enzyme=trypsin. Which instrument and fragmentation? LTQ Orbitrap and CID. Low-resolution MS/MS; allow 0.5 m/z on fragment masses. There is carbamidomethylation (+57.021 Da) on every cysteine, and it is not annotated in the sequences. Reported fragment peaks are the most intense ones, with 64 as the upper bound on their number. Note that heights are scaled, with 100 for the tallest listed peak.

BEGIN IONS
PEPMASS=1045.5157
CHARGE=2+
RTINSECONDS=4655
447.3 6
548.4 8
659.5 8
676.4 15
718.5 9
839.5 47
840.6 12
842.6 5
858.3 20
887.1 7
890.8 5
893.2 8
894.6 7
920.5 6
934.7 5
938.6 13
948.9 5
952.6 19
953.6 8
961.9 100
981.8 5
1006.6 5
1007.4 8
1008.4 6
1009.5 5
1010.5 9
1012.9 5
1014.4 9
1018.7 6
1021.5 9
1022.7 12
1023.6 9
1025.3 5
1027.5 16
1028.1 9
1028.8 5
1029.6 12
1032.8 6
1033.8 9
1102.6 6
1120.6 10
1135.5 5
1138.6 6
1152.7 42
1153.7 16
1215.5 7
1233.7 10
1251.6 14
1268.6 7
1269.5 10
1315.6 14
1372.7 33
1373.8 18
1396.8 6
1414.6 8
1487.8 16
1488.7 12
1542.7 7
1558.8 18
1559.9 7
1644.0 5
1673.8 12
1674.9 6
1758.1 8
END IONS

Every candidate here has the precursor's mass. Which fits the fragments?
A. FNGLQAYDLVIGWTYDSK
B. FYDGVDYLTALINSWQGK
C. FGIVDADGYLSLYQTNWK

Answer: C (FGIVDADGYLSLYQTNWK). Matched b and y ions stand at 1 for A, 1 for B and 20 for C.

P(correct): 0.98
Peak labels: 839.5 (y6+) | 1152.7 (y9+) | 1372.7 (y11+) | 952.6 (y7+) | 1558.8 (y13+) | 1373.8 (y11+ isotope) | 1487.8 (y12+) | 1153.7 (y9+ isotope) | 676.4 (y5+) | 1315.6 (y10+) | 1251.6 (b12+) | 938.6 (b9+) | 1673.8 (y14+) | 840.6 (y6+ isotope) | 1488.7 (y12+ isotope) | 1233.7 (b12-H2O+) | 1120.6 (b11-H2O+) | 1021.5 (y8-H2O+) | 718.5 (b7+) | 1414.6 (b13+) | 659.5 (y5-NH3+) | 548.4 (y4+) | 953.6 (y7+ isotope) | 1758.1 (b16+) | 1559.9 (y13+ isotope) | 887.1 (y15++) | 1542.7 (b14+) | 1674.9 (y14+ isotope) | 1396.8 (b13-H2O+) | 1138.6 (b11+) | 920.5 (b9-H2O+) | 447.3 (y3+) | 1644.0 (b15+)